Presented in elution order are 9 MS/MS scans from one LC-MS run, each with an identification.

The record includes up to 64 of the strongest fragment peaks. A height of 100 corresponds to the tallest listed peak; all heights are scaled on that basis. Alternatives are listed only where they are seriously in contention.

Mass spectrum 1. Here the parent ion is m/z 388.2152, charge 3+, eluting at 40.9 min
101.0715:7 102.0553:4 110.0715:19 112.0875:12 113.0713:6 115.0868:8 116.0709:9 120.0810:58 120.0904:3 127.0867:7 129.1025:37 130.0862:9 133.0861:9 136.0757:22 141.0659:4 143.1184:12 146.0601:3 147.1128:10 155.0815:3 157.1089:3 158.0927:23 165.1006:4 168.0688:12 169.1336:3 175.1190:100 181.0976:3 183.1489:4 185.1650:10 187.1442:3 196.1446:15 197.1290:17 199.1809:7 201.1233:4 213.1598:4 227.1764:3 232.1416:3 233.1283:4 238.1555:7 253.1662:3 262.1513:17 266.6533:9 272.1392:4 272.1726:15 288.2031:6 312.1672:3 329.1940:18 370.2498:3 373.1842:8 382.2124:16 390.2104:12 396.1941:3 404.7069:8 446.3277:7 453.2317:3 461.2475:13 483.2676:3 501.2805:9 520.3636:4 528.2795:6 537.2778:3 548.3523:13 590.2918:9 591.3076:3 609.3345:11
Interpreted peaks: y1 at 175.12, y2 at 262.15, y3 at 390.21, y4 at 537.28, y6++ at 404.71, y7++ at 461.25, y1-H2O at 157.11, y1-NH3 at 158.09, y3-NH3 at 373.18, y6-NH3++ at 396.19, b5-NH3 at 609.33, a1 at 101.07, parent-H2O+++ at 382.21, internal LL-CO at 199.18, internal LL at 227.18, imm. R-NH3 at 112.09, imm. F at 120.08
Possible sequences:
1. QLLRDFQSR (99%)
Monoisotopic mass: 1161.6255 Da
Protein match: Endoplasmic reticulum protein SC65 (P3H4, Q92791)
Location: 134-142

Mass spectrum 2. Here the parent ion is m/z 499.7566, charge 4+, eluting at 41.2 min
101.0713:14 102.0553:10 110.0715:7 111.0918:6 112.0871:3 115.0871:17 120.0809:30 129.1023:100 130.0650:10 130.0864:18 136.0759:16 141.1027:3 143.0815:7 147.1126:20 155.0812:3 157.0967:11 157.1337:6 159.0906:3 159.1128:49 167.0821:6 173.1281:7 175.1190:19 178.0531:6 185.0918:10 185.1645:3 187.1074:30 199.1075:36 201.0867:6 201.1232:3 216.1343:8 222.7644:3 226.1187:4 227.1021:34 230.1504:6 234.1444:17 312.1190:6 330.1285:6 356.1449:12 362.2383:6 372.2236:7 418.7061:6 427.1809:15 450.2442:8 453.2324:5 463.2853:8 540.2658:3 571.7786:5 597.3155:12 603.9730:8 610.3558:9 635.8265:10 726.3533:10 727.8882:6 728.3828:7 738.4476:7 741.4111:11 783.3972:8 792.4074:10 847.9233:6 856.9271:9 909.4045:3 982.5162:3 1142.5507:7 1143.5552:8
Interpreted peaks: y1 at 147.11, y2 at 234.14, y3 at 362.24, y4 at 463.29, y5 at 610.36, y6 at 738.45, y8 at 982.52, y9 at 1142.55, y9++ at 571.78, y10++ at 635.83, y12++ at 727.89, y13++ at 792.41, y14++ at 856.93, y15+++ at 603.97, y15++++ at 453.23, b2 at 187.11, y1-H2O at 129.10, y1-NH3 at 130.09, y2-H2O at 216.13, y13-H2O++ at 783.40, y14-H2O++ at 847.92, a2 at 159.11, internal EEA-H2O at 312.12, internal EEA at 330.13, internal PEE at 356.14, internal PEEA at 427.18, internal PEEAI at 540.27, imm. E at 102.06, imm. F at 120.08, y9 isotope at 1143.56
Possible sequences:
1. VSPEEAIKC(+57.02)EDKFTKSK (99%)
Monoisotopic mass: 1994.9983 Da
Protein match: Eukaryotic translation initiation factor 2 subunit 1 (EIF2S1, P05198)
Location: 90-106

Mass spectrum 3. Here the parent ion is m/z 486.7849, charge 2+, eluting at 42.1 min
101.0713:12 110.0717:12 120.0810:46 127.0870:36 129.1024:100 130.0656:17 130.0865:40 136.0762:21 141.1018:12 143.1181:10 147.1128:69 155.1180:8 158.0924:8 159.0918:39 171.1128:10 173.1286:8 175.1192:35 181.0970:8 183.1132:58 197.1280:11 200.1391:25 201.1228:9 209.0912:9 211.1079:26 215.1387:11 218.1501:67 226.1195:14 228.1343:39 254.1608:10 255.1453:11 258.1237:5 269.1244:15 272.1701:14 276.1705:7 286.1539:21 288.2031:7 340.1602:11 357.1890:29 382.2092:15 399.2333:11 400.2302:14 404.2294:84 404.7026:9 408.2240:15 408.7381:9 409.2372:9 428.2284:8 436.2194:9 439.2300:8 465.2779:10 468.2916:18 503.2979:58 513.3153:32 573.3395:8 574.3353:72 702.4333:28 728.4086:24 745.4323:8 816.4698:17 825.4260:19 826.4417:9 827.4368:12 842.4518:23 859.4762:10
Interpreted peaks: y1 at 147.11, y2 at 218.15, y3 at 404.23, y4 at 503.30, y5 at 574.34, y6 at 702.43, y7 at 816.47, y7++ at 408.74, b3 at 399.23, y1-NH3 at 130.09, y2-H2O at 200.14, y2-NH3 at 201.12, y7-NH3++ at 400.23, b3-NH3 at 382.21, b5-H2O++ at 276.17, a1 at 129.10, internal AV-CO at 143.12, internal AV at 171.11, internal WA at 258.12, internal VW at 286.15, internal AVWA at 428.23, imm. W at 159.09, y7++ isotope at 409.24
Possible sequences:
1. (+43.01)-LNKAVWAK (85%)
2. LNK(+43.01)AVWAK (10%)
Monoisotopic mass: 971.5553 Da
Protein match: Large ribosomal subunit protein eL31 (RPL31, P62899)
Location: 68-75

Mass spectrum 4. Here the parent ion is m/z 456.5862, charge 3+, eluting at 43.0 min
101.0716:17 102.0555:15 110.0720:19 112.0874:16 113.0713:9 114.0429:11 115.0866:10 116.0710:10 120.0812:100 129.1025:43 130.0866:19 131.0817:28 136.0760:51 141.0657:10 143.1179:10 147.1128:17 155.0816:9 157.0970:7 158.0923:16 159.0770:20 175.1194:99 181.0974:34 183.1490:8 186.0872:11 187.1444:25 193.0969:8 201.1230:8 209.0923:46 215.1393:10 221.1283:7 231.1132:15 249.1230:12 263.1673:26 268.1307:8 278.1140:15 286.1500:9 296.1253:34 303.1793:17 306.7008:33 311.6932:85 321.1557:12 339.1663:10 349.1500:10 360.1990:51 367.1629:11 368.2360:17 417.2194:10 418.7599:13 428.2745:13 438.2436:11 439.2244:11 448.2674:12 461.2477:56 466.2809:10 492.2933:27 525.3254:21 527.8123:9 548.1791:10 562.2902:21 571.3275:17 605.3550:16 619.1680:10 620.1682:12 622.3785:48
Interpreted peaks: y1 at 175.12, y3 at 428.27, y4 at 525.33, y4++ at 263.17, y5 at 622.38, y5++ at 311.69, y6++ at 368.24, y7++ at 418.76, y8++ at 492.29, y9++ at 527.81, y10++ at 571.33, y1-NH3 at 158.09, y5-NH3 at 605.36, y5-NH3++ at 303.18, b2-H2O at 209.09, b3-H2O at 296.13, b4-H2O at 367.16, a1 at 102.06, internal SA-CO at 131.08, internal SA-H2O at 141.07, internal SA at 159.08, internal TL-CO at 187.14, internal TL at 215.14, internal FT-CO at 221.13, internal FT-H2O at 231.11, internal FT at 249.12, internal PPPR at 448.27, imm. R-NH3 at 112.09, imm. F at 120.08
Possible sequences:
1. EPSAFTLPPPRR (99%)
Monoisotopic mass: 1366.7357 Da
Protein match: Epidermal growth factor receptor kinase substrate 8-like protein 3 (EPS8L3, Q8TE67)
Location: 217-228

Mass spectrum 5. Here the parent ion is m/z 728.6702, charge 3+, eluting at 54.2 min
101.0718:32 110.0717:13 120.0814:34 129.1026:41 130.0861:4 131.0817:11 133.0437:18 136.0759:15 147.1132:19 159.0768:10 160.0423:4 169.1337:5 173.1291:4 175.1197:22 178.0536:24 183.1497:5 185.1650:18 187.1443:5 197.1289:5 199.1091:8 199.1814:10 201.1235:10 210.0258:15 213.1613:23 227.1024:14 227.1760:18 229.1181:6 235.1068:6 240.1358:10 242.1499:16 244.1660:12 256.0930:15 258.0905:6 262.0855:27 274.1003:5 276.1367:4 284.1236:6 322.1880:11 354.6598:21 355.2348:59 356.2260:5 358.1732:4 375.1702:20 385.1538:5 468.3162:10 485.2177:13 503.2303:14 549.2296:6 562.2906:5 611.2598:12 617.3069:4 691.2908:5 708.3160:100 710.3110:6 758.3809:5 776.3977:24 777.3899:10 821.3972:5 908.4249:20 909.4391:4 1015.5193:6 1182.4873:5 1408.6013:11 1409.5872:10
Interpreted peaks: y1 at 175.12, y2 at 322.19, y4 at 611.26, y5 at 708.32, y5++ at 354.66, y6 at 821.40, y7 at 908.42, y10 at 1182.49, y12 at 1408.60, b2 at 159.08, b3 at 274.10, b5 at 549.23, b7 at 776.40, y5-NH3 at 691.29, b3-H2O at 256.09, b7-H2O at 758.38, a2 at 131.08, internal PEG at 284.12, internal QKV at 356.23, imm. Q at 101.07, imm. F at 120.08, imm. C(cam) at 133.04
Possible sequences:
1. ASDFQKVPEGGC(+57.02)SLPC(+57.02)EFR (99%)
Monoisotopic mass: 2182.9776 Da
Protein match: NFX1-type zinc finger-containing protein 1 (ZNFX1, Q9P2E3)
Location: 1277-1295

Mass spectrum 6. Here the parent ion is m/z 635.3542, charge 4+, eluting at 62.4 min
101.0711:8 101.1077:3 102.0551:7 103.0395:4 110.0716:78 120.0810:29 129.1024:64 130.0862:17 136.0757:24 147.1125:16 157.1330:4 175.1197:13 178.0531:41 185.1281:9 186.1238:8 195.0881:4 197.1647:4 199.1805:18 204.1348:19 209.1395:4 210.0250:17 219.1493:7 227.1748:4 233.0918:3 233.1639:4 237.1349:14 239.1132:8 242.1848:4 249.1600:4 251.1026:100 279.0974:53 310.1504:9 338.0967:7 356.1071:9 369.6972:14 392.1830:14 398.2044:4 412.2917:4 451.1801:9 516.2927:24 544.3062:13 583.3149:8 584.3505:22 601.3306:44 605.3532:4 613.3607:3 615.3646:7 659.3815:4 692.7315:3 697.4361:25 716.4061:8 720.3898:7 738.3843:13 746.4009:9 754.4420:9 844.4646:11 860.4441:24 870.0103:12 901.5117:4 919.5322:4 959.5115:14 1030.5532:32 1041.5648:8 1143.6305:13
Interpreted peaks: y1 at 147.11, y2 at 204.13, y6 at 544.31, y7 at 601.33, y8 at 738.38, y8++ at 369.70, y17++ at 870.01, y18++ at 919.53, y18+++ at 613.36, y20+++ at 692.73, y21+++ at 716.41, b2 at 279.10, b3 at 392.18, b15++ at 844.46, y1-H2O at 129.10, y1-NH3 at 130.09, y2-H2O at 186.12, y7-H2O at 583.31, y8-H2O at 720.39, a2 at 251.10, internal LA-CO at 157.13, internal LA at 185.13, internal HG at 195.09, internal LL-CO at 199.18, internal HV-CO at 209.14, internal LL at 227.17, internal HV at 237.13, internal TH at 239.11, internal ATH at 310.15, internal PSGVG at 398.20, imm. K at 101.11, imm. H at 110.07, imm. Y at 136.08
Possible sequences:
1. DYLATHVHSRPLLLALHGPSGVGK (90%)
Monoisotopic mass: 2537.3867 Da
Protein match: Torsin-4A (TOR4A, Q9NXH8)
Location: 177-200

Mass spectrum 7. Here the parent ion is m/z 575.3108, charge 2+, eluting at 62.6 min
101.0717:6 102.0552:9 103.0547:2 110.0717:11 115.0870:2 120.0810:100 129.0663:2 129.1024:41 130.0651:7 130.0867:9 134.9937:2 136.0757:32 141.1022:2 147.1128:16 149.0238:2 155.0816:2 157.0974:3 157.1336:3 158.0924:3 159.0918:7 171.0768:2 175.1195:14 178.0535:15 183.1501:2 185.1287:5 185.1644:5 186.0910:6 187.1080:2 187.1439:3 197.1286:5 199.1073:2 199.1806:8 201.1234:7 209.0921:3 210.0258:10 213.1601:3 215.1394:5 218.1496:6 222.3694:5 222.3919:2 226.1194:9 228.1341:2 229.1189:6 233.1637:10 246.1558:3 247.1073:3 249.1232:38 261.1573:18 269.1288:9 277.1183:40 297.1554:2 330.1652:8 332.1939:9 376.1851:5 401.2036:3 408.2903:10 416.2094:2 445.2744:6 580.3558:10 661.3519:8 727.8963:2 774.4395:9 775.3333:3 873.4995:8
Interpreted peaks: y1 at 147.11, y2 at 261.16, y3 at 332.19, y4 at 445.27, y6 at 661.35, y7 at 774.44, y8 at 873.50, b2 at 277.12, b3 at 376.19, y1-H2O at 129.10, y1-NH3 at 130.09, a2 at 249.12, internal LA-CO at 157.13, internal LA at 185.13, internal VL-CO at 185.16, internal LT-CO at 187.14, internal LT-H2O at 197.13, internal EV-CO at 201.12, internal VL at 213.16, internal LT at 215.14, internal EV at 229.12, internal LTD at 330.17, internal TDLA at 401.20, imm. E at 102.06, imm. F at 120.08
Possible sequences:
1. FEVLTDLANK (99%)
Monoisotopic mass: 1148.6077 Da
Protein match: Protein phosphatase 1L (PPM1L, Q5SGD2)
Location: 109-118

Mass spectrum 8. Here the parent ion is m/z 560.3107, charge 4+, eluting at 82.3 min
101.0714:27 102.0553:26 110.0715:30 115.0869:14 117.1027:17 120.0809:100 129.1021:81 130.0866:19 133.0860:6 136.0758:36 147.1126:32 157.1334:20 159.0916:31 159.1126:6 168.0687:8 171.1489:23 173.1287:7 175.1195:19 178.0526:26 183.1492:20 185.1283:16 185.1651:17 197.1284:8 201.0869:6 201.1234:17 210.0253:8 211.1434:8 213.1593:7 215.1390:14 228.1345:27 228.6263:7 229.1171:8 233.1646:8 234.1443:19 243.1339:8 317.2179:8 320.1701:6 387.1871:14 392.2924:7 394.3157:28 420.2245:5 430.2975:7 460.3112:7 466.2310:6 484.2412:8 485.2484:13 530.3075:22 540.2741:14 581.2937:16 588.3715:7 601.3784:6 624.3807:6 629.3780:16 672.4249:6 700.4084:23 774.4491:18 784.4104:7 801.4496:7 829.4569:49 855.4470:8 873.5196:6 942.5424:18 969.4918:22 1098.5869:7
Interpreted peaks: y1 at 147.11, y3 at 317.22, y3++ at 159.11, y4 at 430.30, y6 at 624.38, y7 at 784.41, y8 at 855.45, y9 at 969.49, y9++ at 485.25, b2 at 320.17, b4 at 530.31, b5 at 629.38, b6 at 700.41, b7 at 829.46, b8 at 942.54, y1-H2O at 129.10, y1-NH3 at 130.09, a5 at 601.38, imm. Q at 101.07, imm. E at 102.06, imm. H at 110.07, imm. Y at 136.08
Possible sequences:
1. YRPLVAELVVQNAC(+57.02)GHLGLK isolated at M+1 (90%)
Monoisotopic mass: 2236.2150 Da
Protein match: Protein LRATD1 (LRATD1, Q96KN4)
Location: 184-203

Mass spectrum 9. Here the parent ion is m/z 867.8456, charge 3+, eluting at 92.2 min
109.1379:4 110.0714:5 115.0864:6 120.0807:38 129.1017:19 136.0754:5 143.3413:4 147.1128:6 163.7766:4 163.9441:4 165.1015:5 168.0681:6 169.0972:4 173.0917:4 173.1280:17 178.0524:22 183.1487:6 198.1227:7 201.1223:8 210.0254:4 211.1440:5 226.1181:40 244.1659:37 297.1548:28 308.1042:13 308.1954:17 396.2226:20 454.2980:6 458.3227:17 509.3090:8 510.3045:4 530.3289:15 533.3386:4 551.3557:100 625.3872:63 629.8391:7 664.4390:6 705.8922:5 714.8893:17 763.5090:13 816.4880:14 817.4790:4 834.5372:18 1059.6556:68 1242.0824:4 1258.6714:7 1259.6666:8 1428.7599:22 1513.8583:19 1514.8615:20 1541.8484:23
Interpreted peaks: y1 at 147.11, y2 at 244.17, y4 at 454.30, y5 at 551.36, y6 at 664.44, y7 at 763.51, y8 at 834.54, y10 at 1059.66, y10++ at 530.33, b2 at 201.12, b11 at 1258.67, b11++ at 629.84, b13 at 1428.76, b13++ at 714.89, b14 at 1541.85, y1-H2O at 129.10, b13-H2O++ at 705.89, a2 at 173.13, a14 at 1513.86, internal AT at 173.09, internal PL-CO at 183.15, internal PQ-CO at 198.12, internal PL at 211.14, internal PQ at 226.12, internal PQA at 297.15, internal LPP at 308.20, internal GIPQ at 396.22, internal PQAVL at 509.31, imm. F at 120.08, b11 isotope at 1259.67, a14 isotope at 1514.86
Possible sequences:
1. SLKRPLEATFDLGIPQAVLPPLPK isolated at M+1 (90%)
Monoisotopic mass: 2599.5101 Da
Protein match: Muscleblind-like protein 1 (MBNL1, Q9NR56)
Location: 276-299

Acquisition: The biological source of the sample is Homo sapiens. Experimental condition: material: colon tissue; method: LC-MS/MS, Q Exactive HF. Protease: trypsin. Fragmented using HCD.